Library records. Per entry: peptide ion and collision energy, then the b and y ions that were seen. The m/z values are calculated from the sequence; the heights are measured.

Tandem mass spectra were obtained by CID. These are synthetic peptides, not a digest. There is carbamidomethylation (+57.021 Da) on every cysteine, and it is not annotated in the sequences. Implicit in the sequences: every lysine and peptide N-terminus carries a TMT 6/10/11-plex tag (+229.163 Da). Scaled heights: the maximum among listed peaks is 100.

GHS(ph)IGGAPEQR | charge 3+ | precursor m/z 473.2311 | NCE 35
175.119	4	y1
212.629	4	b2++
265.140	22	y4++
287.192	1	b1
296.128	9	b3++
300.659	1	y5++
303.178	90	y2
352.670	14	b4++
357.680	3	y7++
381.181	34	b5++
409.692	39	b6++
414.222	6	y8++
424.251	19	b2
432.220	4	y3
445.210	100	b7++
493.737	37	b8++
529.273	87	y4
558.258	30	b9++
591.249	2	b3
600.310	9	y5
622.287	5	b10++
657.331	21	y6
704.333	1	b4
714.353	72	y7
827.437	2	y8
889.413	6	b7

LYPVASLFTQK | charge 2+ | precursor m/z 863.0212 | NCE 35
343.254	39	b1
376.276	10	y1
504.334	8	y2
506.318	68	b2
603.370	4	b3
605.382	18	y3
610.366	2	y9++
691.898	10	y10++
702.439	12	b4
752.450	20	y4
773.476	14	b5
952.567	17	y6
973.592	6	b7
1023.604	17	y7
1120.660	7	b8
1122.672	5	y8
1219.725	100	y9
1221.708	23	b9
1349.767	4	b10
1382.788	29	y10

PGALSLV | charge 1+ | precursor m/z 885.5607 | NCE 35
384.244	20	b2
455.282	58	b3
568.366	66	b4
655.398	100	b5
768.482	64	b6

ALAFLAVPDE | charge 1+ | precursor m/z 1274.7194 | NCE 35
414.291	3	b2
485.328	7	b3
632.397	16	b4
745.481	28	b5
816.518	72	b6
915.586	100	b7
1127.666	5	b9

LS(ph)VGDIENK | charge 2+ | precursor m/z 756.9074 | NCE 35
343.254	20	b1
376.276	19	y1
490.319	28	y2
502.285	1	y7++
510.253	12	b2
585.784	16	y8++
609.321	6	b3
619.361	18	y3
666.343	7	b4
732.445	100	y4
781.369	36	b5
847.472	10	y5
894.453	9	b6
904.494	63	y6
1003.562	42	y7
1023.496	14	b7
1137.539	6	b8
1170.561	6	y8

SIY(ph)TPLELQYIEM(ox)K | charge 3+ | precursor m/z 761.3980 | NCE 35
262.159	1	y2++
317.202	2	b1
326.681	2	y3++
376.276	47	y1
383.223	5	y4++
430.286	4	b2
464.754	9	y5++
523.311	41	y2
528.784	18	y6++
585.326	18	y7++
649.847	22	y8++
652.354	100	y3
673.316	12	b3
706.389	8	y9++
754.915	1	y10++
765.438	4	y4
774.364	28	b4
805.439	4	y11++
871.416	4	b5
926.954	4	y12++
928.501	47	y5
983.496	5	y13++
984.500	57	b6
1056.560	12	y6
1113.543	48	b7
1169.644	2	y7
1226.627	21	b8
1298.686	2	y8
1354.686	15	b9
1517.749	4	b10
1630.833	1	b11

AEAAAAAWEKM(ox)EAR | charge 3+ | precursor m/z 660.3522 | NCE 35
246.156	56	y2
301.207	10	b1
375.199	4	y3
430.250	18	b2
440.250	19	y5++
501.287	8	b3
522.234	3	y4
572.324	18	b4
597.811	3	y7++
633.329	21	y8++
643.361	25	b5
668.848	1	y9++
704.366	4	y10++
714.398	21	b6
729.411	32	b10++
739.885	3	y11++
775.403	16	y12++
785.435	30	b7
802.929	11	b11++
839.925	14	y13++
867.450	96	b12++
879.492	100	y5
902.969	18	b13++
971.515	4	b8
1008.535	3	y6
1100.557	14	b9

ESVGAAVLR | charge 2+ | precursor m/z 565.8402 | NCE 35
175.119	27	y1
229.658	2	y4++
288.203	6	y2
293.687	1	y6++
359.213	35	b1
386.737	2	y8++
387.271	3	y3
446.245	23	b2
458.309	9	y4
529.346	12	y5
545.313	37	b3
586.367	33	y6
602.335	14	b4
673.372	33	b5
685.436	24	y7
744.409	100	b6
772.468	76	y8
843.477	100	b7
956.561	48	b8

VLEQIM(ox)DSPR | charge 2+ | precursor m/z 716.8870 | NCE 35
329.239	14	b1
359.204	100	y3
571.365	29	b3
699.424	14	b4
862.409	14	y7
1074.570	71	b7
1104.535	29	y9

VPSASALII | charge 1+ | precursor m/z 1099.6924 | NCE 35
329.239	5	b1
513.323	2	b3
584.361	6	b4
671.393	10	b5
742.430	28	b6
771.461	16	y8
855.514	80	b7
968.598	100	b8

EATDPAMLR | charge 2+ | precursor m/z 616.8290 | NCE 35
359.213	2	b1
430.250	2	b2
531.298	1	b3
587.333	100	y5
646.325	93	b4
814.414	2	b6
874.445	2	y8
945.455	3	b7
1058.539	2	b8

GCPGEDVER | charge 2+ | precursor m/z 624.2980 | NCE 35
175.119	2	y1
287.192	7	b1
304.162	1	y2
403.230	65	y3
447.222	26	b2
518.257	20	y4
601.297	7	b4
704.321	2	y6
730.339	24	b5
801.374	23	y7
845.366	100	b6
944.435	13	b7
961.404	4	y8
1073.477	25	b8

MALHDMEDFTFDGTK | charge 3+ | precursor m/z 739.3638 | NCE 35
341.699	2	b4++
376.276	19	y1
399.212	24	b5++
432.248	3	b2
464.733	10	b6++
477.323	16	y2
529.254	32	b7++
534.345	68	y3
545.332	8	b3
586.768	76	b8++
649.372	68	y4
660.302	48	b9++
682.391	10	b4
710.826	56	b10++
784.360	16	b11++
796.440	63	y5
797.418	25	b5
841.873	100	b12++
870.384	22	b13++
897.488	38	y6
920.908	17	b14++
928.458	5	b6
1044.556	14	y7
1057.501	3	b7
1159.583	8	y8
1172.528	5	b8
1288.626	3	y9
1319.596	3	b9